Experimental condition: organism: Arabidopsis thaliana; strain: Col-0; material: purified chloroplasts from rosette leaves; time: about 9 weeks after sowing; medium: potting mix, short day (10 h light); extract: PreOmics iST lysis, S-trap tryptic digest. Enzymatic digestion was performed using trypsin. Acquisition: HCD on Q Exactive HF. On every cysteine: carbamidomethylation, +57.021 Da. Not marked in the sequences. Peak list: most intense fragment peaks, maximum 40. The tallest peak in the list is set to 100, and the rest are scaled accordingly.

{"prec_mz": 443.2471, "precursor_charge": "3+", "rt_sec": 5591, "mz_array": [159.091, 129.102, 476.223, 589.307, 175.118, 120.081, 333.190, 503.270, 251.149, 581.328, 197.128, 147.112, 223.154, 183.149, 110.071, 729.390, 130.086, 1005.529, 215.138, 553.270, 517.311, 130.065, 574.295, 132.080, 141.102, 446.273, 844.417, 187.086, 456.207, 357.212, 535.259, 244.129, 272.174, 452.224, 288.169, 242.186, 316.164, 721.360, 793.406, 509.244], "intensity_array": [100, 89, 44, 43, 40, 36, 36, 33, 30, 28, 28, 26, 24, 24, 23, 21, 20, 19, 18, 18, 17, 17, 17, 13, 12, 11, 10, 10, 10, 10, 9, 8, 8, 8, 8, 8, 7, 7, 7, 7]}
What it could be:
* ELLKDPDALWK: 0.99
Molecular formula: C62H98N14O18 | Backbone bonds with an ion: 6 of 10 | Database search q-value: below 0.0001 | Order not shown by the fragments: E1-K4, P6-D7
Fragment assignments: {"y1-H2O": 129.10, "y1-NH3": 130.09, "y1": 147.11, "immonium W": 159.09, "a2": 215.14, "y2-NH3": 316.16, "y2": 333.19, "internal LKD": 357.21, "y3": 446.27, "internal KDPD": 456.21, "y4": 517.31, "b5-H2O": 581.33, "y6": 729.39, "b7-H2O": 793.41, "y7": 844.42}